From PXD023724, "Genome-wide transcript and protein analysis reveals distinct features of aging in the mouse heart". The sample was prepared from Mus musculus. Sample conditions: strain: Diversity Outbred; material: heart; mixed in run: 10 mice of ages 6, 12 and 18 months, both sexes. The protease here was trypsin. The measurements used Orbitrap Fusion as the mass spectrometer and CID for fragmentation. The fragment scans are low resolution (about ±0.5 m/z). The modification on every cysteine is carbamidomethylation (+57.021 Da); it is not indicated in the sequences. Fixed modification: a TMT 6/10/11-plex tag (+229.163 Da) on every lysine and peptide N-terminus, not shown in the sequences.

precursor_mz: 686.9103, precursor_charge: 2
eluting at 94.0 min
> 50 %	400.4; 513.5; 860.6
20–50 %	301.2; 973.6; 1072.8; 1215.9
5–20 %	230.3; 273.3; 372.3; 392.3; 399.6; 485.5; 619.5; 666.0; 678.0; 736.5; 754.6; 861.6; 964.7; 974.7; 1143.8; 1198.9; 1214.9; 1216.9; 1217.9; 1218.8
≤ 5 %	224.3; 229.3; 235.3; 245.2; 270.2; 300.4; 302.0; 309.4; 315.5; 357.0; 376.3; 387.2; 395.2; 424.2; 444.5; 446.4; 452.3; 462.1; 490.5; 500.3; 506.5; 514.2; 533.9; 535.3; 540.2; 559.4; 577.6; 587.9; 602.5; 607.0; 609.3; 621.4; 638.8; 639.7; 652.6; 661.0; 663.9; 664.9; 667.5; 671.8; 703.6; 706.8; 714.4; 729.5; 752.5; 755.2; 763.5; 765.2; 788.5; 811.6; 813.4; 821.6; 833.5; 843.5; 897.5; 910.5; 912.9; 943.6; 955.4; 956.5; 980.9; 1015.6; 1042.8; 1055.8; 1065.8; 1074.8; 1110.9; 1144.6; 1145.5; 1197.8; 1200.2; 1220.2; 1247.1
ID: AVLPGSPIFSR, probability 99%
Mods: only the fixed ones
Precursor error: -1.2 ppm
Matched intensity: 68%
Bond coverage: 8 of 10
Organism: Mus musculus
Observed mass: 1371.806 Da
Stretches of unproven order: P7-I8, F9-S10
Fragment matches: 245.2 = y2-17; 273.3 = a1; 301.2 = b1; 372.3 = a2; 392.3 = y3-17; 400.4 = b2; 485.5 = a3; 513.5 = b3; 602.5 = y5-17; 619.5 = y5; 667.5 = b5; 678.0 = p-18^2+; 736.5 = b6-18; 754.6 = b6; 763.5 = y7; 833.5 = b7-18; 860.6 = y8; 861.6 = y8 isotope; 964.7 = b8; 973.6 = y9; 974.7 = y9 isotope; 1072.8 = y10; 1198.9 = b10